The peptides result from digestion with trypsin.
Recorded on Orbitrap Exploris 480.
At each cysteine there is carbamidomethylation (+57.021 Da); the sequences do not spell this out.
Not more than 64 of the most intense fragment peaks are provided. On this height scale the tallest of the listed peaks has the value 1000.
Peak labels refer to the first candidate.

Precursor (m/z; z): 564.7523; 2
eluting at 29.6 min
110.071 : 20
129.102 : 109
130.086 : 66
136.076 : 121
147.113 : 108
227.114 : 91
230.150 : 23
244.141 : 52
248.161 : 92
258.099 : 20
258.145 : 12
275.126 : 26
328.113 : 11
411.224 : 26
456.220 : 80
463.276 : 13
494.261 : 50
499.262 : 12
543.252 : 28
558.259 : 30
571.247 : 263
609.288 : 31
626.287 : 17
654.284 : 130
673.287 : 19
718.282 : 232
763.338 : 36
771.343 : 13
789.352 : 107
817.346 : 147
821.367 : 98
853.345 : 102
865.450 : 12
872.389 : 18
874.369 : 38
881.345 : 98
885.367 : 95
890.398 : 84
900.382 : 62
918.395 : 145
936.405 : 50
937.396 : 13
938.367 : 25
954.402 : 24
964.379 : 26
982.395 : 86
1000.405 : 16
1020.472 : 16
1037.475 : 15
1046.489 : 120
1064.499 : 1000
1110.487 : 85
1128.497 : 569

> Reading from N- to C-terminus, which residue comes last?
The residue is lysine (K).

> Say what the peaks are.
y1 +K	147.113
y2 +T	248.161
y3 +Y	411.224
y4 +M[Oxidation]	558.259
y5 +D	673.287
y7 +PD	885.367
b2 +SR	244.141
b4 +PD	456.220
b5 +D	571.247
b6 +M[Oxidation]	718.282
b7 +Y	881.345
b8 +T	982.395
y1-H2O	129.102
y1-NH3	130.086
y2-H2O	230.150
y4-CH4SO	494.261
y5-CH4SO	609.288
y7-CH4SO	821.367
b2-NH3	227.114
b6-CH4SO	654.284
b7-CH4SO	817.346
b8-CH4SO	918.395
b8-H2O	964.379
a5	543.252
a7	853.345
a8	954.402
precursor	1128.497
int. PDD	328.113
Imm-Y	136.076

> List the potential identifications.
{"SRPDDM[Oxidation]YTK": "99%"}

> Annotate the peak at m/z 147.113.
The annotation at m/z 147.113 is y1, which stands for the last residue (K), charge 1+.

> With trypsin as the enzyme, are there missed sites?
None present.

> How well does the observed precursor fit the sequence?
The error is -1.5 ppm, given a calculated m/z of 564.7531.